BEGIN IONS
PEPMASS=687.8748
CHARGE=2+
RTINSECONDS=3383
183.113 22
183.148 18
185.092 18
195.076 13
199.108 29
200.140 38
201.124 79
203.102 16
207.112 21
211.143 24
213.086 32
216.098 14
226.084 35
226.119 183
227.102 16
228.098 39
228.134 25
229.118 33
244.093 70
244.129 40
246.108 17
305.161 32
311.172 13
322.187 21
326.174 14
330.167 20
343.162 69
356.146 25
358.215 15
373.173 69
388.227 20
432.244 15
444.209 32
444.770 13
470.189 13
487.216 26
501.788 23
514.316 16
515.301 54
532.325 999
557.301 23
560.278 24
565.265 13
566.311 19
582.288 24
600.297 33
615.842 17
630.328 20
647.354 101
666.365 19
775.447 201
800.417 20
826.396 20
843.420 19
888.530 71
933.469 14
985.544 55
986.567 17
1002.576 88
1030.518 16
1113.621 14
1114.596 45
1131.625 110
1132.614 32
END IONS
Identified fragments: 322.187: y2 +FR, 532.325: y4 +PL, 647.354: y5 +D, 775.447: y6 +K, 388.227: y6++, 888.530: y7 +I, 444.770: y7++, 1002.576: y8 +N, 501.788: y8++, 1131.625: y9 +E, 566.311: y9++, 615.842: y10++ +V, 244.129: b2 +(+43.01)-TV, 373.173: b3 +E, 487.216: b4 +N, 600.297: b5 +I, 843.420: b7 +KD, 305.161: y2-NH3, 514.316: y4-H2O, 515.301: y4-NH3, 630.328: y5-NH3, 985.544: y8-NH3, 1114.596: y9-NH3, 557.301: y9-H2O++, 226.119: b2-H2O, 470.189: b4-NH3, 582.288: b5-H2O, 826.396: b7-NH3, 183.148: int. PL-CO, 185.092: int. DP-CO, 200.140: int. NI-CO, 201.124: int. VE-CO, 211.143: int. PL, 213.086: int. DP, 216.098: int. EN-CO, 226.084: int. EN-H2O, 228.134: int. NI, 229.118: int. VE, 244.093: int. EN, 343.162: int. VEN, 358.215: int. PLF
Sequence: (+43.01)-TVENIKDPLFR (likely, 80%)
Neutral mass: 1373.735 Da

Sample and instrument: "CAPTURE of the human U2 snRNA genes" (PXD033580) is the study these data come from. Origin (species): Homo sapiens. Recorded for this sample: strain: HEK293 stably expressing dCas9BAP and BirA; material: crosslinked chromatin; treatment: no guide (dCas9 alone); extract: streptavidin pull-down of biotinylated dCas9 (CAPTURE). Enzyme used for proteolysis: trypsin. Fragment spectra were generated by HCD and measured on Q Exactive.